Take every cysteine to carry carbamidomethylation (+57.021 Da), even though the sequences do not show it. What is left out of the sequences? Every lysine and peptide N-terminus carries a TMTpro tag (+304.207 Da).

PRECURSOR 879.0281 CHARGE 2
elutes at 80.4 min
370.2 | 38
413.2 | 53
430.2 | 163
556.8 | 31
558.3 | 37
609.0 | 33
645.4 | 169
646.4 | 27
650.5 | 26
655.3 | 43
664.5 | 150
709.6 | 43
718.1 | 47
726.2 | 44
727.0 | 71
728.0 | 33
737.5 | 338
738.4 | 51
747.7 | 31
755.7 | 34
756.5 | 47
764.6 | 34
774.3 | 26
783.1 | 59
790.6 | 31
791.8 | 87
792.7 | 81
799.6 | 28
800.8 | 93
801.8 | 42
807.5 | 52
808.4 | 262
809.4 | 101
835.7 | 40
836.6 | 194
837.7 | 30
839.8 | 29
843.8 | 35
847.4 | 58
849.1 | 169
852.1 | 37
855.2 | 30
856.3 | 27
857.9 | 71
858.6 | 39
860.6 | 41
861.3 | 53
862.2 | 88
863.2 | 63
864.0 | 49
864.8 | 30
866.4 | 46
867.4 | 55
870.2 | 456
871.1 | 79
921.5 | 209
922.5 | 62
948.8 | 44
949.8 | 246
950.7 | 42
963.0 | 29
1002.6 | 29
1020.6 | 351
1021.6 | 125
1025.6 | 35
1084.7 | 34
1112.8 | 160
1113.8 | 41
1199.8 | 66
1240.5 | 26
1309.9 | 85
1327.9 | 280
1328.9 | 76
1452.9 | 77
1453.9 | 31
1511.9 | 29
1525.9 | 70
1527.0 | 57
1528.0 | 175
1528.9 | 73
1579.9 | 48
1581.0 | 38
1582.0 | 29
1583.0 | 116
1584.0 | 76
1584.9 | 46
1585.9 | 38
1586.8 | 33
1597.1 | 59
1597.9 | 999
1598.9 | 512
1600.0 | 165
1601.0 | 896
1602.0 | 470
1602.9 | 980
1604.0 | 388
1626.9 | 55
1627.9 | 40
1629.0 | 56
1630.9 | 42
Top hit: KVIYSQPSAR [high, 99%]
Chemical formula: C67[13C]14H135N17[15N]4O21
Calculated mass: 1756.0492 Da
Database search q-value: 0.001
Source protein: Junctional adhesion molecule A (F11R, Q9Y624)
Protein's organism: Homo sapiens
Measured neutral mass: 1756.042 Da
Residues whose order the peaks leave open: P7-S8
Identified fragments: 413.2 is y4-17 | 430.2 is y4 | 558.3 is y5 | 645.4 is y6 | 646.4 is y6 isotope | 664.5 is b6^2+ | 709.6 is a1 | 737.5 is b1 | 738.4 is b1 isotope | 808.4 is y7 | 809.4 is y7 isotope | 836.6 is b2 | 837.7 is b2 isotope | 870.2 is precursor-18^2+ | 921.5 is y8 | 922.5 is y8 isotope | 949.8 is b3 | 950.7 is b3 isotope | 1002.6 is y9-18 | 1020.6 is y9 | 1021.6 is y9 isotope | 1084.7 is a4 | 1112.8 is b4 | 1113.8 is b4 isotope | 1199.8 is b5 | 1309.9 is b6-18 | 1327.9 is b6 | 1328.9 is b6 isotope | 1511.9 is b8 | 1583.0 is b9 | 1584.0 is b9 isotope

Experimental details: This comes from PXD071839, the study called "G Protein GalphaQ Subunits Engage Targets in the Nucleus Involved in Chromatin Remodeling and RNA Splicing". Sampled organism(s): Homo sapiens. The sample: strain: HEK293A; material: cells; extract: streptavidin pulldown of biotinylated proteins; multiplexed conditions: Galphaq(Q209L)-TurboID, Galphaq(wild type)-TurboID, TurboID-CaaX control. Digested with trypsin. MS/MS on Orbitrap Fusion, fragmentation by CID. Fragments were measured at unit resolution, so match them within 0.5 m/z.